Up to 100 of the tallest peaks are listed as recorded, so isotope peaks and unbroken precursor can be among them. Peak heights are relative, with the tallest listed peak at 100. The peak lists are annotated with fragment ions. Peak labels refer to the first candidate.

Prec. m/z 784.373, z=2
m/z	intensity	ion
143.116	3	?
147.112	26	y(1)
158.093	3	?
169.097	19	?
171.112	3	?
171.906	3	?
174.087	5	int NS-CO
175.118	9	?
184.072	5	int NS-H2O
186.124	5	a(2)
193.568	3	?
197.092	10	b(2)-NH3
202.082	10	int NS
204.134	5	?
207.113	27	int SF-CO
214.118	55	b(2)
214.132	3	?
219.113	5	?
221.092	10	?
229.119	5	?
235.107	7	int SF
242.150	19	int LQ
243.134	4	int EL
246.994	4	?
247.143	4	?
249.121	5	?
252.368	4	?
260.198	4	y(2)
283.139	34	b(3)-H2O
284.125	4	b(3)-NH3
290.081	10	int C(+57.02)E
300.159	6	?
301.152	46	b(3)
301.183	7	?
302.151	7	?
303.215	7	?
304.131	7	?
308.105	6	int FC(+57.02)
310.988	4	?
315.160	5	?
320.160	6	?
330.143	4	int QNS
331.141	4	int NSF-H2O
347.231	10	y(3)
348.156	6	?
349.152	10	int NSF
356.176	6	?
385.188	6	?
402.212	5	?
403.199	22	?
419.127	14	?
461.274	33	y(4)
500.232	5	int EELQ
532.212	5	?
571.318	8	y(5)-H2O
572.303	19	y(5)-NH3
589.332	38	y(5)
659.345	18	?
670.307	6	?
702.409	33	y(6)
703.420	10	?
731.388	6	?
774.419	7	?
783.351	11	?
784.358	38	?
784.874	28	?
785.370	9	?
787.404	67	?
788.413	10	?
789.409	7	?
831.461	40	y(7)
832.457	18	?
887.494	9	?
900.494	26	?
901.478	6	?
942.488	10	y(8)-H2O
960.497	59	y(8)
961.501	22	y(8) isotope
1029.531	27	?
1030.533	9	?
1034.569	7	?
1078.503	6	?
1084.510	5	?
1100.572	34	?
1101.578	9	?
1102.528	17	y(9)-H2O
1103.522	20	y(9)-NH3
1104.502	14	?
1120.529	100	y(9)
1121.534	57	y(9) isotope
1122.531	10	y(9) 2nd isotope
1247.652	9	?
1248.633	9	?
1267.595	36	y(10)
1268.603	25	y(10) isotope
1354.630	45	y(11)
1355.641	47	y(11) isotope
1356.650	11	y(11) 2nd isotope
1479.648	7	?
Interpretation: VNSFC(+57.02)EELQNSLK 99%
Chemical formula: C66H106N18O24S; Explained intensity: 60%; Cleavages seen: 11 of 12; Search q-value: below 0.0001; Source protein: Threonine--tRNA ligase (thrS, Q6MML0); Precursor neutral mass: 1566.731 Da

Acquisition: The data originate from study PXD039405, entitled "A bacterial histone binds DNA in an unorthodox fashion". Conditions of this sample: organism: Bdellovibrio bacteriovorus; material: cells; extract: whole cell extract; method: Q Exactive, HCD, 120 min gradient. Cleaved with trypsin. How were the ions fragmented? By HCD.